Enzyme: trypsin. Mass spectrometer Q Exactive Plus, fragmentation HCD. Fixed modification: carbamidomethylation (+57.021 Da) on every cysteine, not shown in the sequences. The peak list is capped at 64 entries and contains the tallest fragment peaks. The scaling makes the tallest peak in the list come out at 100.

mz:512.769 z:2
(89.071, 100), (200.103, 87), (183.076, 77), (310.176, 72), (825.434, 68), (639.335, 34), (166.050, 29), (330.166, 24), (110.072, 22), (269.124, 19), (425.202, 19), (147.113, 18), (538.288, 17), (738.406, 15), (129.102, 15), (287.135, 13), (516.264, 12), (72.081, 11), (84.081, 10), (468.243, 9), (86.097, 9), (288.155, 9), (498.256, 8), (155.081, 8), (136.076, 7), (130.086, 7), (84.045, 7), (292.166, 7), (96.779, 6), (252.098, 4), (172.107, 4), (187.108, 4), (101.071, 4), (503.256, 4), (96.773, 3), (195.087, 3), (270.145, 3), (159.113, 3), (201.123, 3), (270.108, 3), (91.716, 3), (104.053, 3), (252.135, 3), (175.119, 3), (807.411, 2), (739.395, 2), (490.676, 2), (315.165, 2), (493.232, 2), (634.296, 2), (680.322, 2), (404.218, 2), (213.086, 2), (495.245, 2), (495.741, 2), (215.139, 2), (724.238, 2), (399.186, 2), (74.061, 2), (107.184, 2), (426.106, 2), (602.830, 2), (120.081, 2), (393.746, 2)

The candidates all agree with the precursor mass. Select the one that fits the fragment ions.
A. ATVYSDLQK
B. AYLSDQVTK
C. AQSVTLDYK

C fits best. The b and y ion matches total 1 for A, 1 for B and 9 for C.

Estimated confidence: 99%
Fragment ions: [(72.081, "imm(V)"), (74.061, "imm(T)"), (84.045, "imm(Q-NH3)"), (84.081, "imm(K-NH3)"), (86.097, "imm(L/I)"), (101.071, "imm(Q)"), (129.102, "y1-H2O"), (130.086, "y1-NH3"), (136.076, "imm(Y)"), (147.113, "y1"), (159.113, "internal SV-CO"), (172.107, "a2"), (183.076, "b2-NH3"), (187.108, "internal SV"), (200.103, "b2"), (201.123, "internal VT"), (215.139, "internal TL"), (269.124, "b3-H2O"), (270.108, "b3-NH3"), (270.145, "internal SVT-H2O"), (287.135, "b3"), (288.155, "internal SVT"), (292.166, "y2-H2O"), (310.176, "y2"), (315.165, "internal QSV"), (330.166, "internal TLD"), (404.218, "y7-H2O(2+)"), (425.202, "y3"), (468.243, "y8-H2O(2+)"), (493.232, "internal TLDY"), (538.288, "y4"), (639.335, "y5"), (738.406, "y6"), (825.434, "y7")]